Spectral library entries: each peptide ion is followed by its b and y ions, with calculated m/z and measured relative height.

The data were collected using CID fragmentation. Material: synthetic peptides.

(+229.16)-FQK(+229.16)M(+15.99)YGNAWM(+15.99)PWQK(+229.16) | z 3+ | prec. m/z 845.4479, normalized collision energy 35
376.276 10 y1
377.239 4 b1
394.237 10 y4^2
467.755 4 y5^2
504.334 10 y2
505.297 4 b2
586.831 6 b5^2
672.363 12 b7^2
690.414 8 y3
707.881 15 b8^2
787.466 100 y4
800.921 31 b9^2
836.894 2 y11^2
874.439 83 b10^2
934.502 13 y5
1016.005 6 b12^2
1080.034 8 b13^2
1120.581 8 y6
1191.618 4 y7
1414.755 4 b8
1600.835 4 b9
1747.870 2 b10

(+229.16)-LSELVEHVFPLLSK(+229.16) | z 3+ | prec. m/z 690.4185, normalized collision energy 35
376.276 6 y1
393.768 5 y5^2
463.308 21 y2
467.302 9 y6^2
519.295 100 b7^2
559.329 4 b3
568.829 71 b8^2
576.392 11 y3
585.366 3 y8^2
642.363 90 b9^2
649.887 1 y9^2
672.413 3 b4
747.432 15 b11^2
755.963 1 y11^2
771.481 7 b5
786.529 86 y5
803.974 16 b12^2
847.490 3 b13^2
900.524 22 b6
933.597 46 y6
1032.666 6 y7
1037.583 4 b7
1136.651 6 b8
1283.720 2 b9

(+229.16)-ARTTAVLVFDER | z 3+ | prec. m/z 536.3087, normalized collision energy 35
175.119 5 y1
304.162 29 y2
330.206 1 b4^2
365.724 1 b5^2
415.258 5 b6^2
419.188 2 y3
457.308 2 b2
471.800 12 b7^2
521.335 18 b8^2
566.257 6 y4
594.869 6 b9^2
652.382 100 b10^2
653.859 19 y11^2
665.325 5 y5
716.904 26 b11^2
778.409 3 y6
829.509 2 b6
942.593 2 b7

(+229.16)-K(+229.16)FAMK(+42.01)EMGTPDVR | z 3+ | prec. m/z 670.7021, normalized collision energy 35
274.187 28 y2
367.752 1 b2^2
403.270 2 b3^2
468.791 2 b4^2
553.843 7 b5^2
587.315 2 y5
618.365 19 b6^2
638.805 1 y11^2
644.336 4 y6
683.885 6 b7^2
712.339 8 y12^2
762.920 24 b9^2
775.377 3 y7
805.534 1 b3
868.959 100 b11^2
904.419 2 y8
918.494 2 b12^2
936.574 1 b4
1235.722 1 b6

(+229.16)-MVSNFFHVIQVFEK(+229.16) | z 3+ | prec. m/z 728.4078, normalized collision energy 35
376.276 22 y1
460.279 2 b2
505.318 18 y2
546.337 75 y7^2
547.311 53 b3
596.313 100 b8^2
614.866 6 y8^2
652.387 95 y3
661.354 13 b4
688.400 4 y9^2
716.884 44 b10^2
751.455 34 y4
761.935 1 y10^2
766.418 60 b11^2
808.422 10 b5
818.956 1 y11^2
839.952 6 b12^2
862.472 12 y12^2
879.514 33 y5
904.474 16 b13^2
912.006 2 y13^2
955.491 36 b6
992.598 46 y6
1091.666 10 y7
1092.550 9 b7
1191.618 3 b8
1228.725 2 y8